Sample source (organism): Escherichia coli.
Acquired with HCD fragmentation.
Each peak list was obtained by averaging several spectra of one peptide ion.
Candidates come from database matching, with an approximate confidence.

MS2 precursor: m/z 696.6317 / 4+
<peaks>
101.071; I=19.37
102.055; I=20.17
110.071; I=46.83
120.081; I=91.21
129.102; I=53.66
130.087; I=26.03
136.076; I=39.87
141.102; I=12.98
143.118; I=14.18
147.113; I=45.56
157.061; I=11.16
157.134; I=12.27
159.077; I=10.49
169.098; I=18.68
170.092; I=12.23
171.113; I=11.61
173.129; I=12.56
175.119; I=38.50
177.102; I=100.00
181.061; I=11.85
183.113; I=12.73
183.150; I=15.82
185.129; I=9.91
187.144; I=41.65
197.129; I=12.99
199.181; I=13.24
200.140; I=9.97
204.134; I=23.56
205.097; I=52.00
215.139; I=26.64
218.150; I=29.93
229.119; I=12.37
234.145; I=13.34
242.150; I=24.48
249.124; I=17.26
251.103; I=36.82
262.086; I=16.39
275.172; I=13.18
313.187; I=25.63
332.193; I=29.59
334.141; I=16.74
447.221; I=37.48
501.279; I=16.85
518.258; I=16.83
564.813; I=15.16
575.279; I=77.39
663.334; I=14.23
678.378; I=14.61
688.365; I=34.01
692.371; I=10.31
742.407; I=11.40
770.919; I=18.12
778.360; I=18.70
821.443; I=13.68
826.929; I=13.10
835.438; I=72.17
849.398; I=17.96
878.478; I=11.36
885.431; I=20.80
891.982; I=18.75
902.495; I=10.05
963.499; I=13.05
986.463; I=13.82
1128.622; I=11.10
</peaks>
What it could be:
1. IQALHEVSLHINQGEIVTLIGAN(deam)GAGK 99%
Calculated monoisotopic mass: 2782.4977 Da; Backbone bonds with an ion: 19 of 26; Protein's organism: Escherichia coli
Peak annotations: 575.279 = y7 | 835.438 = b15^2 | 129.102 = y1-H2O | 110.071 = H immonium | 147.113 = y1 | 447.221 = y5 | 688.365 = y8 | 332.193 = y4 | 130.087 = y1-NH3 | 313.187 = b3 | 242.150 = b2 | 204.134 = y2 | 102.055 = E immonium | 101.071 = Q immonium | 891.982 = b16^2 | 770.919 = b14^2 | 518.258 = y6 | 564.813 = b10^2 | 678.378 = b12^2 | 275.172 = y3 | 826.929 = b15-NH3^2 | 742.407 = b13^2 | 878.478 = b8 | 1128.622 = b10 | 692.371 = b6 | 902.495 = y10